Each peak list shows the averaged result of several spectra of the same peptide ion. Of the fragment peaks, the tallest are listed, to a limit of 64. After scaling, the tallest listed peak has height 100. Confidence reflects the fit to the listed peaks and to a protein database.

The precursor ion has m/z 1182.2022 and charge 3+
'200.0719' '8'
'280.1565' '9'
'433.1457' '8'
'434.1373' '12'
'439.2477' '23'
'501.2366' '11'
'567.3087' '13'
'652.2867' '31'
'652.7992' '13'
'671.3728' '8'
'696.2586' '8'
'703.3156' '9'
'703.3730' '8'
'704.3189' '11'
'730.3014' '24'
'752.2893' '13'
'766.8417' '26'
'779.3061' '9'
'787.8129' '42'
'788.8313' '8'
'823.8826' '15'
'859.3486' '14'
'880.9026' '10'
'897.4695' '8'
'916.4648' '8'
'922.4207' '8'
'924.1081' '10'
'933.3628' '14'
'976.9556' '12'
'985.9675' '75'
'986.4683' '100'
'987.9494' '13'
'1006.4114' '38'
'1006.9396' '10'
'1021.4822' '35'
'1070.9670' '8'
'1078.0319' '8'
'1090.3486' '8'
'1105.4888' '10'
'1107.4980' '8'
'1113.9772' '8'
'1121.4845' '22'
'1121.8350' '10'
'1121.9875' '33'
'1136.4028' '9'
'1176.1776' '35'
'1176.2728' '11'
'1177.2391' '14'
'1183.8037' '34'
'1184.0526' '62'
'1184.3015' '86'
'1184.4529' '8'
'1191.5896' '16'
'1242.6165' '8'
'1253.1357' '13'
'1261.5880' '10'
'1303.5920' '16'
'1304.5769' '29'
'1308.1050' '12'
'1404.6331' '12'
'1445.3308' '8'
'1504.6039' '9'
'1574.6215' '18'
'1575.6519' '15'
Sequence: QSGC[Carbamidomethyl]PSTSGAGGDNNLAPLDLQTPTVFENN[Deamidated]YYR
ID confidence: 60%
Runners-up: QSGC[Carbamidomethyl]PSTSGAGGDNNLAPLDLQTPTVFEN[Deamidated]NYYR - 30%
The fragments leave the site open.
Peaks accounted for for the leading candidate:
433.1457,b4
439.2477,internal PLDL
501.2366,y3
567.3087,internal PLDLQ
652.2867,y10++
652.7992,y10++ 13C
730.3014,y5
766.8417,y12++
859.3486,y6
880.9026,y14++
933.3628,b10
976.9556,y16-H2O++
985.9675,y16++
986.4683,y16++ 13C
1006.4114,y7
1021.4822,y17++
1078.0319,y18++
1105.4888,y8
1176.1776,parent-H2O+++
1303.5920,y10
1404.6331,y11
1574.6215,b17

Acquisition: The sample material stems from Zea mays. MS2 fragmentation method: CID.